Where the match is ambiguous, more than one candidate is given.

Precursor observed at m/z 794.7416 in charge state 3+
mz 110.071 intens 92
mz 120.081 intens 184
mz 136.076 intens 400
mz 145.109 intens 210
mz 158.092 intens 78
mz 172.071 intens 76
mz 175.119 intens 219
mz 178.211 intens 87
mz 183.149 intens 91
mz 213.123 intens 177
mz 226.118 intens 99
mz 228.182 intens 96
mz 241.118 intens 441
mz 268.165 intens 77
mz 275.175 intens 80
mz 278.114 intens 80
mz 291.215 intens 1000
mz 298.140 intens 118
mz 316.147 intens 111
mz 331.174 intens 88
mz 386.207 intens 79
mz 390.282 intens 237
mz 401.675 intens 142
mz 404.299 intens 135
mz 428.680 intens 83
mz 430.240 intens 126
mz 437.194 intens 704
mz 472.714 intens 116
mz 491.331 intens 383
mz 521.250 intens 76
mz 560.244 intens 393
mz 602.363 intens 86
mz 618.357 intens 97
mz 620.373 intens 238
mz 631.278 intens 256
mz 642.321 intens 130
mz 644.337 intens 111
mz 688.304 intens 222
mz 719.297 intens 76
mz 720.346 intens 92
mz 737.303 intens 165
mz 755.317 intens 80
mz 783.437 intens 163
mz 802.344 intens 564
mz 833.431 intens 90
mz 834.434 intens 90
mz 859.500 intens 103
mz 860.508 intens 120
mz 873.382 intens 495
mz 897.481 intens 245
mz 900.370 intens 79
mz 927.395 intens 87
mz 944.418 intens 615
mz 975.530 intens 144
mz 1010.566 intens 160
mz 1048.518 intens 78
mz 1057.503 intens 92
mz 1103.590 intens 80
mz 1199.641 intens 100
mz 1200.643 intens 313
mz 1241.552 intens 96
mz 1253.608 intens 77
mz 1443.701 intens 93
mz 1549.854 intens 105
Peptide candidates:
- [+144.1021]-ADNDAGNAAIDSLLNYETVK[+144.1021] [confident]
Precursor error: +3.2 ppm
Backbone bonds with an ion: 15 of 19
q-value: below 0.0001
Protein: Iron-sulfur clusters transporter ABCB7, mitochondrial (Abcb7, Q61102)
Position in protein: 325-344
Taxon: Mus musculus
Order not shown by the fragments: A1-D2, N3-D4, D11-L13
Interpreted peaks: 291.22 -> y1; 944.42 -> b9; 802.34 -> b7; 873.38 -> b8; 136.08 -> immonium Y; 560.24 -> b4; 491.33 -> y3; 631.28 -> b5; 897.48 -> y6; 620.37 -> y4; 390.28 -> y2; 688.30 -> b6; 145.11 -> whole tag; 783.44 -> y5; 1010.57 -> y7; 1241.55 -> b12-H2O; 1057.50 -> b10; 331.17 -> b2; 927.40 -> b9-NH3; 602.36 -> y4-H2O; 278.11 -> int. NY; 172.07 -> int. GN

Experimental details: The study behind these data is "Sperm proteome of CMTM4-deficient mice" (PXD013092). Sample origin: Mus musculus. Conditions of this sample: material: sperm; itraq mix: Cmtm4 knockout and wild type. Proteolytic enzyme: trypsin. The mass spectrometer used for acquisition was Q Exactive.